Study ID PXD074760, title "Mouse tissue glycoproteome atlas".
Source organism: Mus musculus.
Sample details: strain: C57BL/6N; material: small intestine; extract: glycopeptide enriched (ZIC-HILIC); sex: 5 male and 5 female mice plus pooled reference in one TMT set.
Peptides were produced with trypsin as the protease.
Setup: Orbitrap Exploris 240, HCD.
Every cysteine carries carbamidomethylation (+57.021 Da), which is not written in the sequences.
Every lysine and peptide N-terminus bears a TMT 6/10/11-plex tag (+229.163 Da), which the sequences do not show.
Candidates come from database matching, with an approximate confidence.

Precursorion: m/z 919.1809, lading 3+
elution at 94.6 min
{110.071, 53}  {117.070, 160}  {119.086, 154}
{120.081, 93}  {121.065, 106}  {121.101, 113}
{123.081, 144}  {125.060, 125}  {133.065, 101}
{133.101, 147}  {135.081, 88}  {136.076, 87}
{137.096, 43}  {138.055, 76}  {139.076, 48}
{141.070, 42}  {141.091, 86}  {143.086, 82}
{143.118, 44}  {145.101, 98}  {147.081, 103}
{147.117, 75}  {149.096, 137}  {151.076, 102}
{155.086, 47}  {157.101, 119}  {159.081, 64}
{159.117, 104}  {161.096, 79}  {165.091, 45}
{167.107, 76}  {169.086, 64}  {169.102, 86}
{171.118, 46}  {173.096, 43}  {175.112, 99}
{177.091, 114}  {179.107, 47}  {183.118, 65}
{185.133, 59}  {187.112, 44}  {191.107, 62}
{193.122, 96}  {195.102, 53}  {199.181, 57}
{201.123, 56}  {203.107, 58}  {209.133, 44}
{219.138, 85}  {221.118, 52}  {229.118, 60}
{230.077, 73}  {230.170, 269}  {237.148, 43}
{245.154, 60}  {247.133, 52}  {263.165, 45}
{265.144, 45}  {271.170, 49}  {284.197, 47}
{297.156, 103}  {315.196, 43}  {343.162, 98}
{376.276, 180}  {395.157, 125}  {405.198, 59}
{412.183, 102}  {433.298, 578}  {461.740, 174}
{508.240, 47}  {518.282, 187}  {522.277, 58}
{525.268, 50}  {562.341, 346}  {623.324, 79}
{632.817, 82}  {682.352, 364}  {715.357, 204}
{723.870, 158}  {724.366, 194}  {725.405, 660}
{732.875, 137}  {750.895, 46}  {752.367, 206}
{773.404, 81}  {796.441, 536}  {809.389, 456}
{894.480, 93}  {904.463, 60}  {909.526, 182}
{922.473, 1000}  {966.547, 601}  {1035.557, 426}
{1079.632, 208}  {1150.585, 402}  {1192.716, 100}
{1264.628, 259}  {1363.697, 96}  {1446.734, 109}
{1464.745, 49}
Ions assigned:
m/z 376.276: y1
m/z 433.298: y2
m/z 562.341: y3
m/z 725.405: y4
m/z 796.441: y5
m/z 909.526: y6
m/z 966.547: y7
m/z 1079.632: y8
m/z 1192.716: y9
m/z 522.277: b2
m/z 623.324: b3
m/z 752.367: b4
m/z 809.389: b5
m/z 922.473: b6
m/z 1035.557: b7
m/z 1150.585: b8
m/z 1264.628: b9
m/z 1363.697: b10
m/z 1464.745: b11
m/z 904.463: b6-H2O
m/z 1446.734: b11-H2O
m/z 894.480: a6
m/z 201.123: VT internal
m/z 229.118: LD internal
m/z 230.077: DN internal
m/z 284.197: GLL internal
m/z 343.162: LDN internal
m/z 136.076: imm(Y)
m/z 230.170: intact tag
Match: EYTEGLLDNVTVLIGIAYEGK (99%)
Formula: C120[13C]8H205N25[15N]2O39
Monoisotopic mass: 2754.5097 Da
Precursor error: +4.0 ppm
Bonds covered: 19 of 20
Source protein: 3'(2'),5'-bisphosphate nucleotidase 1 (Bpnt1, Q9Z0S1)
Protein positions: 124-144
Precursor neutral mass: 2754.521 Da